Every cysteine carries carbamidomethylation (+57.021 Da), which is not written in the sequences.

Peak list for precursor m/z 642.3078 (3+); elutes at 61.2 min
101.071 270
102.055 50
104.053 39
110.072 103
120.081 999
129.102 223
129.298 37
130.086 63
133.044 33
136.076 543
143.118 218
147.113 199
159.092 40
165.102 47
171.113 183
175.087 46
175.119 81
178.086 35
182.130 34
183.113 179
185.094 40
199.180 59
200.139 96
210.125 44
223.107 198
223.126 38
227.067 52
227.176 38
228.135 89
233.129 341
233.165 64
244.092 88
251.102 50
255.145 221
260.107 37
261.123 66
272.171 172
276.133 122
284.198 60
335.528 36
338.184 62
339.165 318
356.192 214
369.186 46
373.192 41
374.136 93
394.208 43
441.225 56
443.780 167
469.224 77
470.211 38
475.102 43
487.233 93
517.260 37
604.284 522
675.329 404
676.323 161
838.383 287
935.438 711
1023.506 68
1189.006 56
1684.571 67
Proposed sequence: QVQMIFQDPYASMNPR [99%]
PTMs: none
Formula: C84H129N23O25S2
Precursor error: +2.3 ppm
Intensity explained: 68%
Bonds covered: 10 of 15
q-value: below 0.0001
Observed mass: 1923.902 Da
Fragment matches:
y1: 175.12
y2: 272.17
y4: 517.26
y5: 604.28
y6: 675.33
y7: 838.38
y8: 935.44
b2: 228.14
b3: 356.19
b4: 487.23
y2-NH3: 255.15
y3-NH3: 369.19
b2-H2O: 210.13
b3-H2O: 338.18
b3-NH3: 339.17
b4-H2O: 469.22
b4-NH3: 470.21
a1: 101.07
a2: 200.14
int PY-CO: 233.13
int QD: 244.09
int QM: 260.11
int PY: 261.12
int FQ: 276.13
int QMI: 373.19
immonium M: 104.05
immonium F: 120.08
immonium Y: 136.08

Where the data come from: The sample: material: cell pellet. enzyme=trypsin. Instrument used: Q Exactive.